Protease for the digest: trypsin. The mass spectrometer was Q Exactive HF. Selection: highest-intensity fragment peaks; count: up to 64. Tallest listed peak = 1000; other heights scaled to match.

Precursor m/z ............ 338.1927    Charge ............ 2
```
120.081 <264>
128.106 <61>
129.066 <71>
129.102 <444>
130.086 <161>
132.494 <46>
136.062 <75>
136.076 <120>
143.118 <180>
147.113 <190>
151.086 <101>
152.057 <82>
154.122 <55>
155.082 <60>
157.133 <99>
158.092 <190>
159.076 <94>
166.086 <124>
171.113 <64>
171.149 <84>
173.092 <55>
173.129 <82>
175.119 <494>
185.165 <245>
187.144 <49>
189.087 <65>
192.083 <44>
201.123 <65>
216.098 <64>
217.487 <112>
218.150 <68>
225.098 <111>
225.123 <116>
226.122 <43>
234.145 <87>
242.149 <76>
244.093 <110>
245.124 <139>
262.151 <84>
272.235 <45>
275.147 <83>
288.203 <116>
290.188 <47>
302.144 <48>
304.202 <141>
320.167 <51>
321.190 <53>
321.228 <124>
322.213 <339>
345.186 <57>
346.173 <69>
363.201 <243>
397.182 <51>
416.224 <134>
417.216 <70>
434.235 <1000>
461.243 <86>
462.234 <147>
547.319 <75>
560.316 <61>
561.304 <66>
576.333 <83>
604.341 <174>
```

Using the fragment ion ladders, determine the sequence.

Taking the precursor at m/z 338.1927 with its charge of 2+, we get a neutral mass of 674.371 Da.

From a start of water plus a proton (19.018), the y ions read from the C-terminal end:
y1 175.119: +156.101 = R
y2 262.151: +87.032 = S
y3 363.201: +101.050 = T
y4 434.235: +71.034 = A
y5 547.319: +113.084 = L/I
y6 604.341: +57.022 = G
The whole peptide (MH+) lies 71.04 above the last y ion, matching A

b ions read from the N-terminal end; the starting point is a proton (1.007):
b? 129.066: +128.059 = a gap, perhaps Q, or A + G
b? 242.149: +113.083 = L/I

Peptide matched to the spectrum: AGIATSR, computed mass 674.371 Da. Note that the steps do not separate L from I.

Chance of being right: 99%
Fragment matches: y4+ = 434.235 | y1+ = 175.119 | y3+ = 363.201 | y1-NH3+ = 158.092 | y6+ = 604.341 | y2-NH3+ = 245.124 | y4-H2O+ = 416.224 | y2+ = 262.151 | b3+ = 242.149 | y5+ = 547.319 | b2+ = 129.066 | y3-NH3+ = 346.173 | y3-H2O+ = 345.186